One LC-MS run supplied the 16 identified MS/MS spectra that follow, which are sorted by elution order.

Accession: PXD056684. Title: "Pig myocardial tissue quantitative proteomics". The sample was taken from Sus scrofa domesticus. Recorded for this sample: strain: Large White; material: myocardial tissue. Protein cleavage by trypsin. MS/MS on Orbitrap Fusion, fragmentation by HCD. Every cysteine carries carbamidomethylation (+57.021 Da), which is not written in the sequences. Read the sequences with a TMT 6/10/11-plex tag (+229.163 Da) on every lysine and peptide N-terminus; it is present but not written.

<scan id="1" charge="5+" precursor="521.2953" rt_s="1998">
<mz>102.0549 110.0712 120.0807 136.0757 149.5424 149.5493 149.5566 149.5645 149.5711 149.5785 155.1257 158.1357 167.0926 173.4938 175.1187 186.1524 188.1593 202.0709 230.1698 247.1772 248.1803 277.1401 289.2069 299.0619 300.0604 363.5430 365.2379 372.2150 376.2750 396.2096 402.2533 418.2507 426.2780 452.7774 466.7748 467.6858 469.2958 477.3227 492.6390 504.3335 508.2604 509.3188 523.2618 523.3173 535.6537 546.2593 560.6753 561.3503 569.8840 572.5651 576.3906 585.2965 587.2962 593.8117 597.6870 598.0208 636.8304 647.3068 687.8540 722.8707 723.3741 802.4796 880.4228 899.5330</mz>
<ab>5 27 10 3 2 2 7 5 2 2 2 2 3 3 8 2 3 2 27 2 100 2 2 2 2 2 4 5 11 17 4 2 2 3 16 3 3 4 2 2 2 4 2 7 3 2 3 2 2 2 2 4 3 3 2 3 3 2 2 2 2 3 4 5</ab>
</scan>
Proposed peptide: TDKELIATVHRPAEAEAHR, 0.90
Mass error: +0.3 ppm | Bonds covered: 8 of 18 | From protein: Flotillin (FLOT2, A0A8D0UCX3)
Assigned peaks:
102.05: imm E
110.07: imm H
175.12: y1
230.17: cleaved tag
402.25: b3^2
418.25: a2
466.77: b4^2
523.32: b5^2
587.30: y10^2
636.83: y11^2
722.87: y13^2
723.37: y13^2 iso1
880.42: y8

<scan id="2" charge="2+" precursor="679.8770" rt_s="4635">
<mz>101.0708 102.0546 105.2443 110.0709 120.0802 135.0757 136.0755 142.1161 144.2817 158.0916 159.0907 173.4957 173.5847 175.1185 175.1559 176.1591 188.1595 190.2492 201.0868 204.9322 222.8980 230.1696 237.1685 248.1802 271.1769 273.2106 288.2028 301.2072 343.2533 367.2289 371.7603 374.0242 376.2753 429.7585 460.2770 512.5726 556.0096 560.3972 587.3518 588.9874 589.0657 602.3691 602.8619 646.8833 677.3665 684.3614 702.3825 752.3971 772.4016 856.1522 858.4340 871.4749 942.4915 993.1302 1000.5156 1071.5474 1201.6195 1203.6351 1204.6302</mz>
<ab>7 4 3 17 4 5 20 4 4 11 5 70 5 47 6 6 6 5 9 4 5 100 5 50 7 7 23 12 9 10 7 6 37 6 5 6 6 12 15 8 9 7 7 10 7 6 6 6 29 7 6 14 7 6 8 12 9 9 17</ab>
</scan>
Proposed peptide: ALENDVAELR, 0.99
Mass error: -0.7 ppm | Bonds covered: 6 of 9
Assigned peaks:
102.05: imm E
158.09: y1-NH3
175.12: y1
230.17: cleaved tag
271.18: y2-NH3
273.21: a1
288.20: y2
301.21: b1
587.35: y5
684.36: y6-H2O
702.38: y6
772.40: b5
871.47: b6
1071.55: b8

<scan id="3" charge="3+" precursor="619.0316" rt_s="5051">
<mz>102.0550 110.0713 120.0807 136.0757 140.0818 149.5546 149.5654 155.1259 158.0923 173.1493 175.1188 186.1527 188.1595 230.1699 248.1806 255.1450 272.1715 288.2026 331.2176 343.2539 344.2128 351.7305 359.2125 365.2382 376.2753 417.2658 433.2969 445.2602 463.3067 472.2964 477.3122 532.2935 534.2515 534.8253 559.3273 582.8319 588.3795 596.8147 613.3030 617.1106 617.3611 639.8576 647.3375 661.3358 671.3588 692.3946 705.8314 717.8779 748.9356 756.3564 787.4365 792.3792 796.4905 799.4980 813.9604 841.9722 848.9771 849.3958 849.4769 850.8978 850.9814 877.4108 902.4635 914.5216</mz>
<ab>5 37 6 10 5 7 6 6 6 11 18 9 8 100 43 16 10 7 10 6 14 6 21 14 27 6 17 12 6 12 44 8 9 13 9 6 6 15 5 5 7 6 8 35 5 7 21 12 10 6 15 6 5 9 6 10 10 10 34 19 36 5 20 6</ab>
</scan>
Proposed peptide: ELSLDDYKGK, 0.99
Mass error: +1.2 ppm | Bonds covered: 7 of 9
Assigned peaks:
102.06: imm E
136.08: imm Y
230.17: cleaved tag
331.22: a1
359.21: b1
376.28: y1
433.30: y2
472.30: b2
477.31: y4^2
534.83: y5^2
559.33: b3
692.39: y8^2
748.94: y9^2
787.44: b5
902.46: b6

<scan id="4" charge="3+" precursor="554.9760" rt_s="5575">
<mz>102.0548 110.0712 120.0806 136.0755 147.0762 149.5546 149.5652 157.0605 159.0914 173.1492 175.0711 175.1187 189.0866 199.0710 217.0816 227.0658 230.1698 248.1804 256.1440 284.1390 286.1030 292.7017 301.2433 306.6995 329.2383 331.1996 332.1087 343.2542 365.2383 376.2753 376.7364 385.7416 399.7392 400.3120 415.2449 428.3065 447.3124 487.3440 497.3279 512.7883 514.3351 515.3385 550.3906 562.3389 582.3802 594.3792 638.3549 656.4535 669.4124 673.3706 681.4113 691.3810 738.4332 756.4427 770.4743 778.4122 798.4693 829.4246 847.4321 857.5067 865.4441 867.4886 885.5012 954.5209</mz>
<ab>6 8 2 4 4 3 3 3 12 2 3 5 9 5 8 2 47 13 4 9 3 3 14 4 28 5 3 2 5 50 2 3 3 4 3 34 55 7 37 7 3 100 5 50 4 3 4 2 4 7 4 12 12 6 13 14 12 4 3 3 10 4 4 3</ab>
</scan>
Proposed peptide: VVSPWSSEDAK, 0.99
Mass error: +1.9 ppm | Bonds covered: 9 of 10 | From protein: Pyruvate dehydrogenase E1 component subunit beta (PDHB, A0A8D1B2N4)
Assigned peaks:
102.05: imm E
147.08: int SS-CO
157.06: int SS-H2O
159.09: imm W
175.07: int SS
189.09: int SE-CO
199.07: int SE-H2O
217.08: int SE
230.17: cleaved tag
256.14: int PW-CO
284.14: int PW
301.24: a1
329.24: b1
332.11: int SED
376.28: y1
400.31: a2
428.31: b2
447.31: y2
487.34: a3
497.33: b3-H2O
515.34: b3
562.34: y3
594.38: b4-H2O
673.37: y4-H2O
691.38: y4
770.47: a5
778.41: y5
798.47: b5
847.43: y6-H2O
857.51: a6
865.44: y6
867.49: b6-H2O
885.50: b6
954.52: b7-H2O

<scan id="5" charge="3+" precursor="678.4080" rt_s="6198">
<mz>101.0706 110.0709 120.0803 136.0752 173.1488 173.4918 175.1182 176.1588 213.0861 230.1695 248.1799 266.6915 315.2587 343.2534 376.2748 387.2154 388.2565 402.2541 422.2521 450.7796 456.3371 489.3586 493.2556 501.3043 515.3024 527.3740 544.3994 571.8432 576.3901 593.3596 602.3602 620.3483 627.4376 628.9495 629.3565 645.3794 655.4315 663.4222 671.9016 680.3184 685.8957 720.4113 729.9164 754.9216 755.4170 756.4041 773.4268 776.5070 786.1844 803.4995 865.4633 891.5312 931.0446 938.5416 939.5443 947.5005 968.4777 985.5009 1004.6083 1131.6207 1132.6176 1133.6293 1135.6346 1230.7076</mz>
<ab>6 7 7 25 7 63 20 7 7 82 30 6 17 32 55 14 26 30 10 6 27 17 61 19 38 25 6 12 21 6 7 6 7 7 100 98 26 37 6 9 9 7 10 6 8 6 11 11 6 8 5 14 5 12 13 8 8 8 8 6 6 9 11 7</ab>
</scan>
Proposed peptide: KSEPELDLSSIK, 0.99
Mass error: -0.1 ppm | Bonds covered: 9 of 11
Assigned peaks:
230.17: cleaved tag
376.27: y1
402.25: b3^2
450.78: b4^2
489.36: y2
515.30: b5^2
571.84: b6^2
576.39: y3
620.35: b7-H2O^2
629.36: b7^2
663.42: y4
685.90: b8^2
720.41: b9-H2O^2
776.51: y5
803.50: b3
891.53: y6
1004.61: y7
1230.71: y9

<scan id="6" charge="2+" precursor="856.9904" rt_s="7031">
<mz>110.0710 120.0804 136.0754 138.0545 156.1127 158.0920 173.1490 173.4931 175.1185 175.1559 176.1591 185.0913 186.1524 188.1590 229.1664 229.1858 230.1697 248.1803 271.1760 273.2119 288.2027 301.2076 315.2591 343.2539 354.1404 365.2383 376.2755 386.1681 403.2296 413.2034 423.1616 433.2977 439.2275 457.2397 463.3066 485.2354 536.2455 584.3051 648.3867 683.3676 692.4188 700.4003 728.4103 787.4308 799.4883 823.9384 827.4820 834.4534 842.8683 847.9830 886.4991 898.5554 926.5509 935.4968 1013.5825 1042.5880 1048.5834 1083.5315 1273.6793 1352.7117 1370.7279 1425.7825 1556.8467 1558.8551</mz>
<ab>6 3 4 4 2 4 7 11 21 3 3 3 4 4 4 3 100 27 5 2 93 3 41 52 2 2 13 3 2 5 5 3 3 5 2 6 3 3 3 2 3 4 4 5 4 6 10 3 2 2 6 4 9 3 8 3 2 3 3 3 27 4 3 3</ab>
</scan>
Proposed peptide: LPSGSGVVSPTVDIR, 0.99
Mass error: -0.5 ppm | Bonds covered: 10 of 14
Assigned peaks:
158.09: y1-NH3
175.12: y1
185.09: int PS
230.17: cleaved tag
271.18: y2-NH3
288.20: y2
315.26: a1
343.25: b1
386.17: int PSGSG
403.23: y3
413.20: int PTVD
485.24: int PSGSGV
683.37: y6-NH3
700.40: y6
728.41: b6
787.43: y7
799.49: a7
827.48: b7
847.98: precursor-H2O^2
886.50: y8
898.56: a8
926.55: b8
1013.58: b9
1042.59: y10
1273.68: y13
1352.71: y14-H2O
1370.73: y14
1425.78: b13

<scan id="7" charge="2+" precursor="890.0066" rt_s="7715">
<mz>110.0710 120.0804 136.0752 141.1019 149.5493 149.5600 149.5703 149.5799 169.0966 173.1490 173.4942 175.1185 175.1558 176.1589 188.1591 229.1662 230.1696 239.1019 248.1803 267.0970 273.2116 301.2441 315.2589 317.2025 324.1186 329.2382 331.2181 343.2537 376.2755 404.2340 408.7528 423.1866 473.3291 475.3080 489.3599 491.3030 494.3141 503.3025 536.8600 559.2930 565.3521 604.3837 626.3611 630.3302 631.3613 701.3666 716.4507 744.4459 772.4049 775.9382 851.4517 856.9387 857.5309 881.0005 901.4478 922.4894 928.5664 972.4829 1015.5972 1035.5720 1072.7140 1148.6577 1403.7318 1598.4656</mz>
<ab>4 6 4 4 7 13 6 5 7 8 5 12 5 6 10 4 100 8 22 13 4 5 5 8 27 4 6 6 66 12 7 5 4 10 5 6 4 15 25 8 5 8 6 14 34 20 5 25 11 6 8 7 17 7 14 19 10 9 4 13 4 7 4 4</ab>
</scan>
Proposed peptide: SSVQLLASCIDK, 0.99
Mass error: -1.5 ppm | Bonds covered: 11 of 11
Assigned peaks:
230.17: cleaved tag
317.20: b1
376.28: y1
404.23: b2
475.31: a3
491.30: y2
503.30: b3
604.38: y3
631.36: b4
716.45: a5
744.45: b5
851.45: y5
857.53: b6
881.00: precursor-H2O^2
922.49: y6
928.57: b7
1015.60: b8
1035.57: y7
1148.66: y8
1403.73: b11

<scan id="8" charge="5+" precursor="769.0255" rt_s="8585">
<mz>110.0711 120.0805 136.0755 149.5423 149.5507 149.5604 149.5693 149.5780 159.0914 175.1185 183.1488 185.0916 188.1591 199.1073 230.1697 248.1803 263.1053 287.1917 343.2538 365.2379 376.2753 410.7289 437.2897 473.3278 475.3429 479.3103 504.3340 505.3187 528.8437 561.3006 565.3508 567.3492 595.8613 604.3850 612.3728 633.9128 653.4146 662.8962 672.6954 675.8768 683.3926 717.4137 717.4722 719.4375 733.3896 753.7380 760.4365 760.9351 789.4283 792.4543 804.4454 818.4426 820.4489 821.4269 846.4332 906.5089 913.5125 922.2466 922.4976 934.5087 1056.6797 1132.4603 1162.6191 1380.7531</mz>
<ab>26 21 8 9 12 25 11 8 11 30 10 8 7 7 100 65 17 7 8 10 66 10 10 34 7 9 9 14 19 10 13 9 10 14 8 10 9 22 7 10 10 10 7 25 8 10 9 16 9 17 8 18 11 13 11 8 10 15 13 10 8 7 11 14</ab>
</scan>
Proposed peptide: GTTPVSKPLEDIEARPDMQLESDLKLDR, 0.90
Mass error: -0.0 ppm | Bonds covered: 7 of 27
Assigned peaks:
175.12: y1
230.17: cleaved tag
287.19: b1
437.29: y5^2
565.35: b7^2
672.70: y15^3
717.41: b16^3
792.45: b11^2
846.43: y12^2
913.51: b13^2

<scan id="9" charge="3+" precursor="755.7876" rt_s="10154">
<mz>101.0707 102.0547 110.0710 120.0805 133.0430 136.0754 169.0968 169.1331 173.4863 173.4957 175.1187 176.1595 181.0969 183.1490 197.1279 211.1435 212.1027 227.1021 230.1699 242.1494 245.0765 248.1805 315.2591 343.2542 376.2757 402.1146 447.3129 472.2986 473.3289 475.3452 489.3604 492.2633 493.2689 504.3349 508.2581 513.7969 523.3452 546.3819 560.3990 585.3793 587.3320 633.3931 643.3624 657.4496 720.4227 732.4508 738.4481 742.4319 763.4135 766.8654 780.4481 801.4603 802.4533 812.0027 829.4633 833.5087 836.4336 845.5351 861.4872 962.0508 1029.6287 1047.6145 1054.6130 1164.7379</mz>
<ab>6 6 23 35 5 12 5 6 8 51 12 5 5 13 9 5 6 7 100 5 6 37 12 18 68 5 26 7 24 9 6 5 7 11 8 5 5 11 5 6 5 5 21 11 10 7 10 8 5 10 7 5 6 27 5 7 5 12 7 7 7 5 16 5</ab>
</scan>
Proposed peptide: INADVAGRPLPVISWAK, 0.99
Mass error: -0.0 ppm | Bonds covered: 10 of 16
Assigned peaks:
230.17: cleaved tag
315.26: a1
343.25: b1
376.28: y1
447.31: y2
513.80: b8^2
633.39: y3
643.36: b4
720.42: y4
742.43: b5
812.00: y13^2
833.51: y5
962.05: y16^2
1029.63: y7

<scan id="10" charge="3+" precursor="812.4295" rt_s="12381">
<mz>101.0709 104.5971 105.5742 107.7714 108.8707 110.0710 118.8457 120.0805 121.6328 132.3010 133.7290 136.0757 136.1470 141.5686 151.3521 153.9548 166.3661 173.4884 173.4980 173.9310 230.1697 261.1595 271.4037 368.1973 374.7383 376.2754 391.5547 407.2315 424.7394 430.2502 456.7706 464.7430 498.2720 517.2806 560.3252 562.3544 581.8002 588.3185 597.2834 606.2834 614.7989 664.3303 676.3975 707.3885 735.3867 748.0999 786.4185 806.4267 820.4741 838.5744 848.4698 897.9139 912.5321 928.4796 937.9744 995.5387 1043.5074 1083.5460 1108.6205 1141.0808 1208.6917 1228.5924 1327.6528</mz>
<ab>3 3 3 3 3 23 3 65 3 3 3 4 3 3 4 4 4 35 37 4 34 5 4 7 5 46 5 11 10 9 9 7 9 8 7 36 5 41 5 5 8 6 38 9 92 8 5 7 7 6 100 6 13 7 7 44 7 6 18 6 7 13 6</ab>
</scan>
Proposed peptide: AESAFLFLVGQDDHNWK, 0.99
Mass error: -0.8 ppm | Bonds covered: 14 of 16
Assigned peaks:
101.07: imm Q
110.07: imm H
120.08: imm F
230.17: cleaved tag
261.16: int FL
376.28: y1
407.23: y4^2
430.25: b2
464.74: y5^2
517.28: b3
560.33: a4
562.35: y2
588.32: b4
606.28: y8-NH3^2
614.80: y8^2
664.33: y9^2
676.40: y3
707.39: a5
735.39: b5
806.43: precursor-H2O^3
820.47: a6
848.47: b6
928.48: y5
995.54: b7
1043.51: y6
1108.62: b8
1228.59: y8
1327.65: y9

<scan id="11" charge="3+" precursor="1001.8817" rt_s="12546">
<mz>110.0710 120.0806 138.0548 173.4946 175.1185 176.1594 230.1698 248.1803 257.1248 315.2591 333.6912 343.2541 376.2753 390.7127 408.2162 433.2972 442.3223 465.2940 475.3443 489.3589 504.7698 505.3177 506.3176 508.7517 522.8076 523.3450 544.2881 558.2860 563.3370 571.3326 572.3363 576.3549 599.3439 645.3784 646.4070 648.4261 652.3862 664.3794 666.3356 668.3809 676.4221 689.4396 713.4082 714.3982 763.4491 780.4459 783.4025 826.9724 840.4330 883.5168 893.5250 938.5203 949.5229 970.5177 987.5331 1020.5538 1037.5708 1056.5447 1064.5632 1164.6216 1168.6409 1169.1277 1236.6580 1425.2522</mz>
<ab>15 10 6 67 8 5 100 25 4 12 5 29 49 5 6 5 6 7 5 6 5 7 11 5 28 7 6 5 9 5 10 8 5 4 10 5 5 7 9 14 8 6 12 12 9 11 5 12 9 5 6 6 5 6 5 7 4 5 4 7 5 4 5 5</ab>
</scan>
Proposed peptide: LYGISLCQAILDETKGDYEK, 0.99
Mass error: -0.3 ppm | Bonds covered: 14 of 19 | From protein: Annexin A1 (ANXA1, P19619)
Assigned peaks:
230.17: cleaved tag
315.26: a1
343.25: b1
376.28: y1
505.32: y2
506.32: b2
563.34: b3
599.34: y6^2
645.38: int ETKG
648.43: a4
668.38: y3
676.42: b4
714.40: y8^2
763.45: b5
783.40: y4
840.43: y5
1064.56: y14^2
1164.62: b8
1168.64: b17^2

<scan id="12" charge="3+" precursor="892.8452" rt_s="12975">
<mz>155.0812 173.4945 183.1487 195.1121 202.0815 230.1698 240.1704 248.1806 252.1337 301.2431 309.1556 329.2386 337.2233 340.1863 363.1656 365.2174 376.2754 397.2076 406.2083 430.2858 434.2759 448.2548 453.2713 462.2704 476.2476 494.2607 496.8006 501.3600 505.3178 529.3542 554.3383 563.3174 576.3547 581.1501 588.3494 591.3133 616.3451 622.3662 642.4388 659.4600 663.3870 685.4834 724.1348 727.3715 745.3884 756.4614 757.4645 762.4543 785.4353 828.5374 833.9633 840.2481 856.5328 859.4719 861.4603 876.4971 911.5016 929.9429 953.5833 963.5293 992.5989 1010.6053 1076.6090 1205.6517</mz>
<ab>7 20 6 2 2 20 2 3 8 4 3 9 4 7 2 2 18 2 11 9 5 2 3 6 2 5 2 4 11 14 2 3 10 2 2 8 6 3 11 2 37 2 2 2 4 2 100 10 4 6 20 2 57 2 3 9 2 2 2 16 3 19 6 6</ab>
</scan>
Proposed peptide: VTVLDVPGPPGPIEISNVSAEK, 0.99
Mass error: -0.5 ppm | Bonds covered: 18 of 21
Assigned peaks:
155.08: int PG
195.11: int PP
202.08: int SN
230.17: cleaved tag
252.13: int PGP
301.24: a1
309.16: int GPPG
329.24: b1
340.19: int PIE
365.22: int PGPI
376.28: y1
397.21: int GPIE
406.21: int PGPPG
430.29: b2
453.27: int PIEI
462.27: int PPGPI
494.26: int PGPIE
501.36: a3
505.32: y2
529.35: b3
576.35: y3
591.31: int PPGPIE
642.44: b4
663.39: y4
757.46: b5
762.45: y5
785.44: y13^2
828.54: a6
833.96: y14^2
856.53: b6
859.47: y6-NH3
876.50: y6
953.58: b7
963.53: y7
992.60: b8-H2O
1010.61: b8
1076.61: y8
1205.65: y9

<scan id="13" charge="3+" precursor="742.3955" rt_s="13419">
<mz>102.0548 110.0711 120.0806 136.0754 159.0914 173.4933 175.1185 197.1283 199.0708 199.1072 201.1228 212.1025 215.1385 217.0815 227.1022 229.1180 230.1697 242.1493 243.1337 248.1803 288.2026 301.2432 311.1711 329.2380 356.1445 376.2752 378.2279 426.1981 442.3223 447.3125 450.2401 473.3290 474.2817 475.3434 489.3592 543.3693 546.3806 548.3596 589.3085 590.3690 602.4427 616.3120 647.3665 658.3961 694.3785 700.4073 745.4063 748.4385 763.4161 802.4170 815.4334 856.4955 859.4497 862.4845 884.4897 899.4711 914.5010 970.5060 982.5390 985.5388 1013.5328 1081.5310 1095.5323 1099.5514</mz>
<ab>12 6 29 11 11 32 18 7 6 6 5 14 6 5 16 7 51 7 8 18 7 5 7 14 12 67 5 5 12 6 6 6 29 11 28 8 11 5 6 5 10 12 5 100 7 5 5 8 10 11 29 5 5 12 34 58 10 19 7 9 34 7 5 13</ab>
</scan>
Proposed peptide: VITDPEELEAPNVDWLR, 0.99
Mass error: +3.1 ppm | Bonds covered: 14 of 16
Assigned peaks:
102.05: imm E
159.09: imm W
175.12: y1
197.13: int IT-H2O
199.07: int TD-H2O
199.11: int PE-CO
212.10: int PN
215.14: int IT
217.08: int TD
227.10: int PE
230.17: cleaved tag
243.13: int EL
288.20: y2
301.24: a1
311.17: int PNV
329.24: b1
356.14: int PEE
426.20: int PNVD
442.32: b2
450.24: y7^2
474.28: y3
543.37: b3
589.31: y4
658.40: b4
802.42: y6
856.50: a6
884.49: b6
899.47: y7
970.51: y8
985.54: a7
1013.53: b7
1081.53: y9-H2O
1099.55: y9

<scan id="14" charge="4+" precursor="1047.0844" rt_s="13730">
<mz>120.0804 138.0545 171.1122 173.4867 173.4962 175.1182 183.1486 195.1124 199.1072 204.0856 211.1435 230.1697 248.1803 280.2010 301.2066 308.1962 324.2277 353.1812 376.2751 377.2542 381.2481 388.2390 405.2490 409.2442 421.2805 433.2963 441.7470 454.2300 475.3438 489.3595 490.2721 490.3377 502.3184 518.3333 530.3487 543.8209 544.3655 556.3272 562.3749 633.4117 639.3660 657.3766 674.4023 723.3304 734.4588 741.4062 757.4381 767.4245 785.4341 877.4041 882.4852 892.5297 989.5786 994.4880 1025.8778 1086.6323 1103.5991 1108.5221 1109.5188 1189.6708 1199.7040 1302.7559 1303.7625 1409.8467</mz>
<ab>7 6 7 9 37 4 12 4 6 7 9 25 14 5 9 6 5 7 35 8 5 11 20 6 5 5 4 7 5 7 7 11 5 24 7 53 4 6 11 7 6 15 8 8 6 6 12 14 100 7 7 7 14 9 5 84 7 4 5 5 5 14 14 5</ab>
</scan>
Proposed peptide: ASPATQPPPLLPPSATGPDATVGGPAPTPLLPPSATASVK, 0.90
Mass error: -1.3 ppm | Bonds covered: 17 of 39
Assigned peaks:
171.11: int PT-CO
183.15: int PL-CO
195.11: int PP
199.11: int PT
211.14: int PL
230.17: cleaved tag
301.21: b1
308.20: int PPL
324.23: int PLL
353.18: int PPSA
376.28: y1
388.24: b2
405.25: int PPPL
409.24: int PTPL
421.28: int PPLL
454.23: int PPSAT
475.34: y2
518.33: int PPPLL
543.82: y9^2
544.37: y3-H2O
556.33: b4
562.37: y3
633.41: y4
639.37: b5-H2O
657.38: b5
734.46: y5
757.44: a6
767.42: b6-H2O
785.43: b6
882.49: b7
892.53: y7
989.58: y8
1086.63: y9
1189.67: b10
1302.76: b11
1303.76: b11 iso1
1409.85: y12

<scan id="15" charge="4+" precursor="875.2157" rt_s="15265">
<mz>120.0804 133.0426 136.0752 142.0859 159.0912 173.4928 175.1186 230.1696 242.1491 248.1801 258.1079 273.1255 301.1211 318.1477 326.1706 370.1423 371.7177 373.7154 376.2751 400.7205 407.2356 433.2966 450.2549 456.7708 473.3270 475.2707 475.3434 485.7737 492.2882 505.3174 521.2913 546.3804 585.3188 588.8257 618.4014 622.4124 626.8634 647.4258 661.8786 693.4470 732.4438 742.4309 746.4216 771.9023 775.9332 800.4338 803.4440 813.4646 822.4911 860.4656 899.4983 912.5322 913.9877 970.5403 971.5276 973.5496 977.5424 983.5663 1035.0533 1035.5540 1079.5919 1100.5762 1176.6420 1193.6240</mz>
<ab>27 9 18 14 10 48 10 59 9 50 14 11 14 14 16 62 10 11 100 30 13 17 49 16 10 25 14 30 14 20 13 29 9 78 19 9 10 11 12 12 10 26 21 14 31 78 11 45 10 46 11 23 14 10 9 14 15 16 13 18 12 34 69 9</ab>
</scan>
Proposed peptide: GSTPLDVAAASVMDNNELALALREPDLEK, 0.90
Mass error: -4.3 ppm | Bonds covered: 12 of 28
Assigned peaks:
230.17: cleaved tag
242.15: int VAA
318.15: int SVM
326.17: int PLD
376.28: y1
475.27: b3
505.32: y2
618.40: y3
742.43: y11^2
800.43: b6
899.50: b7
970.54: b8
977.54: y15^2
1035.05: y16^2
1035.55: y16^2 iso1
1100.58: y17^2
1193.62: y19^2

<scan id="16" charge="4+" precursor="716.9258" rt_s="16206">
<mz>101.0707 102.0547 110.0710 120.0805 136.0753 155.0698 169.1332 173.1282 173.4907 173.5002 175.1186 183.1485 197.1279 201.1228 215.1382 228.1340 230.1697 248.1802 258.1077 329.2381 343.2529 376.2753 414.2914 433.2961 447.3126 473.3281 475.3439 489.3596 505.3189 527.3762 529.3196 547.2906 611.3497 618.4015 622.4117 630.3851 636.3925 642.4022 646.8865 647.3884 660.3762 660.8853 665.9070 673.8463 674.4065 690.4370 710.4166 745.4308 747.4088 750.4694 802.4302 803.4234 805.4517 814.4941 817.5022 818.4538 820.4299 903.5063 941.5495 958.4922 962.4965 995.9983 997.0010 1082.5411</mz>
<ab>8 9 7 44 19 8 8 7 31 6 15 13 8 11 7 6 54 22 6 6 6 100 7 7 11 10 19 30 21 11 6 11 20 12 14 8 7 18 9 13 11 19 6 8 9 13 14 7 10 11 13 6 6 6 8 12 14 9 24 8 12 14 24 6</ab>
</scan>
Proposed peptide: VPFIHVGNQVVSELGPIVQFVK, 0.90
Mass error: +0.4 ppm | Bonds covered: 10 of 21
Assigned peaks:
101.07: imm Q
102.05: imm E
110.07: imm H
120.08: imm F
230.17: cleaved tag
329.24: b1
376.28: y1
475.34: y2
611.35: b9^2
622.41: y3
660.89: b10^2
710.42: b11^2
750.47: y4
818.45: b13^2
903.51: b15^2